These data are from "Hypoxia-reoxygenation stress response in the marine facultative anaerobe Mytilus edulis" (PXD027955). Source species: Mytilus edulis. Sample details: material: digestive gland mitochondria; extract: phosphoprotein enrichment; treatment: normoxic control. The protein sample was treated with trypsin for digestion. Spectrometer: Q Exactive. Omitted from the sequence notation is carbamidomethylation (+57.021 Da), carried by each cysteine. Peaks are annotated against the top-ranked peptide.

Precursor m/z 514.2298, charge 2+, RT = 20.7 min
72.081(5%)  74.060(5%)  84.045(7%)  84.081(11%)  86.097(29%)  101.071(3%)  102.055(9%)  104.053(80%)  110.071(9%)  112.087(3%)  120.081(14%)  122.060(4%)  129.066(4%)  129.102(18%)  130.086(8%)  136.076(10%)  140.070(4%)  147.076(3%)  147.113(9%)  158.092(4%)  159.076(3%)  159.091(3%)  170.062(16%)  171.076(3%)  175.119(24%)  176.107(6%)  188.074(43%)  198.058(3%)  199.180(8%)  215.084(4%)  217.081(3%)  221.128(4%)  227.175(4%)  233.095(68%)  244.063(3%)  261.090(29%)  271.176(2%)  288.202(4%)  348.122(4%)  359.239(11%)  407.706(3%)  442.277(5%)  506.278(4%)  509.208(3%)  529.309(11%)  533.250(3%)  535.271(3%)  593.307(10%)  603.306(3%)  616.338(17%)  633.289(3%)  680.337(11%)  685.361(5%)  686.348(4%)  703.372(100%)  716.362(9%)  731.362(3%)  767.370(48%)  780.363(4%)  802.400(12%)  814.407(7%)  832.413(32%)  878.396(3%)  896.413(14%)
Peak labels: 84.045 [imm(E-H2O)] | 86.097 [imm(L/I)] | 102.055 [imm(E)] | 104.053 [imm(M)] | 112.087 [imm(R-NH3)] | 158.092 [y1-NH3] | 175.119 [y1] | 217.081 [int. ES] | 233.095 [a2] | 261.090 [b2] | 271.176 [y2-NH3] | 288.202 [y2] | 348.122 [b3] | 359.239 [y3] | 442.277 [y4-CH4SO] | 506.278 [y4] | 529.309 [y5-CH4SO] | 593.307 [y5] | 616.338 [y6-CH4SO] | 680.337 [y6] | 703.372 [y7-CH4SO] | 767.370 [y7] | 832.413 [y8-CH4SO] | 878.396 [y8-H2O] | 896.413 [y8]
Candidate peptides:
  MESSSM[+15.9949]ALR (prob. 99%)
Molecular formula: C39H70N12O16S2
Protein match: Guanylate cyclase (MEDL_20073, A0A8S3RGD5)
Protein positions: 1565-1573
Taxon: Mytilus edulis
Residues whose order the peaks leave open: none